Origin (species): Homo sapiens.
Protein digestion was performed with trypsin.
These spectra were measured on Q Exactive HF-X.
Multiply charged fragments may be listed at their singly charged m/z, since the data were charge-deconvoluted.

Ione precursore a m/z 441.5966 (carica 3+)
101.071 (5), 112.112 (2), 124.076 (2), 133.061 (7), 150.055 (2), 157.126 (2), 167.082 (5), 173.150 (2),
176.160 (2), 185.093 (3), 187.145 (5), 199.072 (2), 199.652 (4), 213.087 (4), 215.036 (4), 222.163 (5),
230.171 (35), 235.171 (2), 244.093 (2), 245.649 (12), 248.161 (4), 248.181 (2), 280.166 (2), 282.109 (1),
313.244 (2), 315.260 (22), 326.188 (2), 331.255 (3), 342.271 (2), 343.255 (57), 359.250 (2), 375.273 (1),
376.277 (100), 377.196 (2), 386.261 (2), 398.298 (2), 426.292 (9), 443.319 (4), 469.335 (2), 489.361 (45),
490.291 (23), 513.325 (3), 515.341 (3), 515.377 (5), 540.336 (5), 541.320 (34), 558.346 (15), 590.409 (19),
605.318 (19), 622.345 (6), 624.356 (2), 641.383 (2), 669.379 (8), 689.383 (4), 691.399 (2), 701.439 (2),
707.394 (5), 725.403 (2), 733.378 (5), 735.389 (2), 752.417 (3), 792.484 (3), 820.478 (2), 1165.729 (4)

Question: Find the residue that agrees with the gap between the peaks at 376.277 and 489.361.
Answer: They sit 113.084 apart, and that matches leucine or isoleucine (L/I) (residue mass 113.084).

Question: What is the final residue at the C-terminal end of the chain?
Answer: K, that is, lysine.

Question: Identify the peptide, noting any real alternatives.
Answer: [TMT6plex]-IM[Oxidation]DQTLK[TMT6plex] (99%)

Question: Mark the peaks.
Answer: y1 at 376.277, y2 at 489.361, y3 at 590.409, b1 at 343.255, b2 at 490.291, b3 at 605.318, b4 at 733.378, y1-17 at 359.250, y4-17 at 701.439, b2-64 at 426.292, b3-64 at 541.320, b4-64 at 669.379, a1 at 315.260, int. DQ at 244.093, imm(Q) at 101.071, intact tag at 230.171

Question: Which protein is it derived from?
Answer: Isoform 3 of Tropomyosin alpha-1 chain (TPM1, P09493-3), residues 199 to 205 (shared; other genes: 1).

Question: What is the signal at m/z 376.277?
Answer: m/z 376.277 is identified as y1, representing the last residue (K), charge 1+.

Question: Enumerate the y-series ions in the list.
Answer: y1, y2 and y3.

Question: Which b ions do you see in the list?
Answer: b1, b2, b3 and b4.